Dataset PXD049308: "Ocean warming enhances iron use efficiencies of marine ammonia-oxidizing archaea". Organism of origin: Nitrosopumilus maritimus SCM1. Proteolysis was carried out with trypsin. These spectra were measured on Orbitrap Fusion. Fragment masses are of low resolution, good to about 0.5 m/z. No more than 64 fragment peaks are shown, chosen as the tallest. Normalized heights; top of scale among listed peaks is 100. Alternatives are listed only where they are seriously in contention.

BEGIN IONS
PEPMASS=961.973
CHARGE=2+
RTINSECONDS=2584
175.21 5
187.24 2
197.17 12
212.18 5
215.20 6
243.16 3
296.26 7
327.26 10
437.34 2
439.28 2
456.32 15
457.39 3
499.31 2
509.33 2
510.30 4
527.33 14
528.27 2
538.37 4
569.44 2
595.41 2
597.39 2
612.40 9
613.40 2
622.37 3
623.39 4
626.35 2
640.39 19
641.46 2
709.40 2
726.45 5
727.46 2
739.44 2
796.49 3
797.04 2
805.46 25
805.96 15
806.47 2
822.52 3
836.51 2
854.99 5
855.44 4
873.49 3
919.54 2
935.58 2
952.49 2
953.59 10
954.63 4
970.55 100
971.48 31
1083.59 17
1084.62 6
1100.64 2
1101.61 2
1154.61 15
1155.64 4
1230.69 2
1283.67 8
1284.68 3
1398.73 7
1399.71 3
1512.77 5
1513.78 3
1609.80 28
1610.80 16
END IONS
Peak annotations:
- y1, 175.21
- y3, 437.34
- y4, 538.37
- y6, 726.45
- y7, 873.49
- y8, 970.55
- y9, 1083.59
- y10, 1154.61
- y11, 1283.67
- y12, 1398.73
- y13, 1512.77
- y14, 1609.80
- y14²⁺, 805.46
- y15²⁺, 854.99
- b2, 215.20
- b6, 640.39
- b9, 953.59
- y6-NH3, 709.40
- y7-H2O, 855.44
- y8-H2O, 952.49
- y14-H2O²⁺, 796.49
- b2-H2O, 197.17
- b3-H2O, 296.26
- b6-H2O, 622.37
- b6-NH3, 623.39
- b8-H2O, 822.52
- b9-H2O, 935.58
- a2, 187.24
- a6, 612.40
- b6 13C, 641.46
- y6 13C, 727.46
- b9 13C, 954.63
- y8 13C, 971.48
- y9 13C, 1084.62
- y10 13C, 1155.64
- y11 13C, 1284.68
- y12 13C, 1399.71
- y13 13C, 1513.78
- y14 13C, 1610.80
Candidates:
1. ITVPNDEALPFGMTFDR, confident
Modifications: none; Theoretical neutral mass: 1921.9244 Da; Share of listed intensity explained: 80%; Source protein: Copper resistance D domain protein (Nmar_1652, A9A1N3); Protein positions: 794-810; Organism: Nitrosopumilus maritimus; Precursor neutral mass: 1921.931 Da; Order not shown by the fragments: I1-T2, G12-M13, F15-D16